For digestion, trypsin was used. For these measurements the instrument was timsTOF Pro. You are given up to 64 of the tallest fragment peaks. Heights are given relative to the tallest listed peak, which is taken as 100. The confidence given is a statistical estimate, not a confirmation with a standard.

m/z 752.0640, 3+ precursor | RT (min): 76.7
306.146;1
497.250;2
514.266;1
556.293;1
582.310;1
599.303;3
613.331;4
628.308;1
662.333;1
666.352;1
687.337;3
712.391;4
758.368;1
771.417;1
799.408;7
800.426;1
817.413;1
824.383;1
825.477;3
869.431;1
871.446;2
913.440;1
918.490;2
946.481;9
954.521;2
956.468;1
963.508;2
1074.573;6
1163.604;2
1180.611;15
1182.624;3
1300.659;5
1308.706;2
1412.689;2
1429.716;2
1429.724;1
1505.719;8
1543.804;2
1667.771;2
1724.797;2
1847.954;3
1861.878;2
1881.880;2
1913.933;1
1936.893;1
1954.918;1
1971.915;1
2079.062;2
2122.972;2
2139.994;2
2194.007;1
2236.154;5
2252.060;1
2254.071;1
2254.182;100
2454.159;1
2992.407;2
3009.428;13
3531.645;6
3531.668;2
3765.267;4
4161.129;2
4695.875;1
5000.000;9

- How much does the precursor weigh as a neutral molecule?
  The calculation (m/z − 1.00728) × 3 returns 2253.170 Da.

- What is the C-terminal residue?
  R, arginine.

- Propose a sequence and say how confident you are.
  1) REIDVWFKPEEILTWHR (prob. 0.99)

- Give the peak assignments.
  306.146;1 [?]
497.250;2 [?]
514.266;1 [b4+]
556.293;1 [?]
582.310;1 [int(PEEIL)]
599.303;3 [y4+]
613.331;4 [b5+]
628.308;1 [?]
662.333;1 [?]
666.352;1 [?]
687.337;3 [?]
712.391;4 [y5+]
758.368;1 [?]
771.417;1 [a6+]
799.408;7 [b6+]
800.426;1 [?]
817.413;1 [?]
824.383;1 [?]
825.477;3 [y6+]
869.431;1 [?]
871.446;2 [?]
913.440;1 [?]
918.490;2 [a7+]
946.481;9 [b7+]
954.521;2 [y7+]
956.468;1 [?]
963.508;2 [?]
1074.573;6 [b8+]
1163.604;2 [?]
1180.611;15 [y9+]
1182.624;3 [?]
1300.659;5 [b10+]
1308.706;2 [y10+]
1412.689;2 [b11-NH3+]
1429.716;2 [b11+]
1429.724;1 [?]
1505.719;8 [?]
1543.804;2 [?]
1667.771;2 [?]
1724.797;2 [?]
1847.954;3 [?]
1861.878;2 [?]
1881.880;2 [?]
1913.933;1 [?]
1936.893;1 [?]
1954.918;1 [?]
1971.915;1 [?]
2079.062;2 [?]
2122.972;2 [?]
2139.994;2 [?]
2194.007;1 [?]
2236.154;5 [?]
2252.060;1 [?]
2254.071;1 [?]
2254.182;100 [precursor+]
2454.159;1 [?]
2992.407;2 [?]
3009.428;13 [?]
3531.645;6 [?]
3531.668;2 [?]
3765.267;4 [?]
4161.129;2 [?]
4695.875;1 [?]
5000.000;9 [?]

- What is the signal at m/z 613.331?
  m/z 613.331 is labelled b5+, which refers to the first 5 residues (REIDV), charge 1+.

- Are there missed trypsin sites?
  1, C-terminal to R1.

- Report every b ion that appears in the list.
  b4, b5, b6, b7, b8, b10 and b11.